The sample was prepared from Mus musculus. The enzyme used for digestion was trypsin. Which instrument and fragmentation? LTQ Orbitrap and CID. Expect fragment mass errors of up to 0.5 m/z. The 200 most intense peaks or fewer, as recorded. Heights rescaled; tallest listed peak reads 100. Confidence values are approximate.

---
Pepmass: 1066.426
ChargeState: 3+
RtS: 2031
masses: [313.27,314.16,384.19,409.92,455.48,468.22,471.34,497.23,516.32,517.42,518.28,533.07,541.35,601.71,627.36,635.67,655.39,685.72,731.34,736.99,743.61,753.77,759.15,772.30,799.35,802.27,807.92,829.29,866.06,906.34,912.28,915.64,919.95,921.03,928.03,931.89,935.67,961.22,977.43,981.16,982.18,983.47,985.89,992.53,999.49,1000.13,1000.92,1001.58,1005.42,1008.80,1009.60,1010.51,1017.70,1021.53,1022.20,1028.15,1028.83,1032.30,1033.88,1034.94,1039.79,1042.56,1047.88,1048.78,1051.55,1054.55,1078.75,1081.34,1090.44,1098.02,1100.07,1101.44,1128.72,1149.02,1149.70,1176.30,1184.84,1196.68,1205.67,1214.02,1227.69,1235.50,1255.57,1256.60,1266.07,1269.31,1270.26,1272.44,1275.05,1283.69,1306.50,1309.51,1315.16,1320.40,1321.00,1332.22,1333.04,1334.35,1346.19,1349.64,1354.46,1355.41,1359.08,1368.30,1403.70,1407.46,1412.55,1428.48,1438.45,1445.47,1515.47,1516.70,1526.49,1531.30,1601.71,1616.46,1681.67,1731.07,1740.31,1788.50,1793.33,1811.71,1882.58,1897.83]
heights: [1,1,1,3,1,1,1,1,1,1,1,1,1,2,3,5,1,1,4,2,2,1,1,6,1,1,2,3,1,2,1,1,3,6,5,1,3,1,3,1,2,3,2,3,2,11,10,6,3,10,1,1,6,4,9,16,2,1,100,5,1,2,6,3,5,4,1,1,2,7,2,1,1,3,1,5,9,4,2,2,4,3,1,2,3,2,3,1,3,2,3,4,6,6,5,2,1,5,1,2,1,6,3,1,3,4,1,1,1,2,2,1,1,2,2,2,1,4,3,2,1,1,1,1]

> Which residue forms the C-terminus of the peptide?
The residue is lysine (K).

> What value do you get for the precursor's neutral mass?
Mass (neutral) 3196.256 Da, computed as (m/z − 1.00728) × 3.

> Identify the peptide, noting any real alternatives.
[Gln->pyro-Glu]-QSNASSDVEVEEKETNVS[Phospho]KEDT[Phospho]DQEEK
Confidence: probable

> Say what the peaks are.
y10-H3PO4²⁺ = 635.67, y6-H3PO4 = 731.34, b8 = 772.30, y6 = 829.29, b10-NH3 = 983.47, b10 = 1000.13, p-H3PO4³⁺ = 1033.88, y18²⁺ = 1149.02, b21²⁺ = 1184.84, y22-H3PO4²⁺ = 1315.16, y23²⁺ = 1407.46, b14 = 1515.47

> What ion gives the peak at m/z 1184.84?
That peak, m/z 1184.84, is b21²⁺: the first 21 residues (QSNASSDVEVEEKETNVSKED), charge 2+.

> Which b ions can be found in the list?
b8, b10, b14 and b21.

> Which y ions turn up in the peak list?
y6, y18 and y23.